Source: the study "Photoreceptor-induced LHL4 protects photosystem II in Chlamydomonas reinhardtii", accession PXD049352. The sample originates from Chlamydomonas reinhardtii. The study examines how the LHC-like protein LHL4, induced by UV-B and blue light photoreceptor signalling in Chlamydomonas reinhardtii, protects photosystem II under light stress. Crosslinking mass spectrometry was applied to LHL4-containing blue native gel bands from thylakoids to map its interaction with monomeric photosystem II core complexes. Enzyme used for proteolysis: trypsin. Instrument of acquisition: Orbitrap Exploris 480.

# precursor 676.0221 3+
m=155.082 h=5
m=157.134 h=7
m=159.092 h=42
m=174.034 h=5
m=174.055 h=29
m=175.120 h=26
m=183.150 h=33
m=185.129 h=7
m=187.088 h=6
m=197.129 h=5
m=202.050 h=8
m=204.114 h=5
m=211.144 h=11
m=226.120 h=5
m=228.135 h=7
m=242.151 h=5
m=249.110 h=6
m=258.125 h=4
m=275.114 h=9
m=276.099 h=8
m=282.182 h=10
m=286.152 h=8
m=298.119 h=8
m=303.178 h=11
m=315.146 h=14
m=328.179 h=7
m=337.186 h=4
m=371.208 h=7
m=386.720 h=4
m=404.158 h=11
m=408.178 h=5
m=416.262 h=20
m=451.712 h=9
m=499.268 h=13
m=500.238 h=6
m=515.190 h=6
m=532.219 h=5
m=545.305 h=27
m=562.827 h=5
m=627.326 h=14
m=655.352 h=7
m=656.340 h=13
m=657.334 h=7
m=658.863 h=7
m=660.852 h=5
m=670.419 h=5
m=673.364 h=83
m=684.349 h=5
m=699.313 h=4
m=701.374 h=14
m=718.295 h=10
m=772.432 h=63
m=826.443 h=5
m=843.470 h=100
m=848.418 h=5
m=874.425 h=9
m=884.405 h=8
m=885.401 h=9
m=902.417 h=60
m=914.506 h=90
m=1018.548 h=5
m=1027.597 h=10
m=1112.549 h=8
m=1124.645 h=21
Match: LAWQGAGW(+31.99)PLAAVQELQR
Conf.: good
Other contenders: n/a
PTMs: dioxidation on W8
Share of listed intensity explained: 81%
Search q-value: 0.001
Measured neutral mass: 2025.044 Da
Order taken from the database: L1-A2, G5-A6
Peak annotations:
175.120  y1+ +R
303.178  y2+ +Q
416.262  y3+ +L
545.305  y4+ +E
673.364  y5+ +Q
337.186  y5++
772.432  y6+ +V
386.720  y6++
843.470  y7+ +A
914.506  y8+ +A
1027.597  y9+ +L
1124.645  y10+ +P
562.827  y10++
185.129  b2+ +LA
371.208  b3+ +W
499.268  b4+ +Q
627.326  b6+ +GA
684.349  b7+ +G
902.417  b8+ +W(+31.99)
1112.549  b10+ +PL
286.152  y2-NH3+
655.352  y5-H2O+
656.340  y5-NH3+
328.179  y5-H2O++
826.443  y7-NH3+
884.405  b8-H2O+
157.134  a2+
874.425  a8+
183.150  PL-CO internal
211.144  PL internal
228.135  VQ internal
242.151  LQ internal
258.125  AW internal
276.099  GW(+31.99) internal
282.182  PLA internal
315.146  WQ internal
404.158  GAGW(+31.99) internal
159.092  imm. W
885.401  b8-H2O+ M+1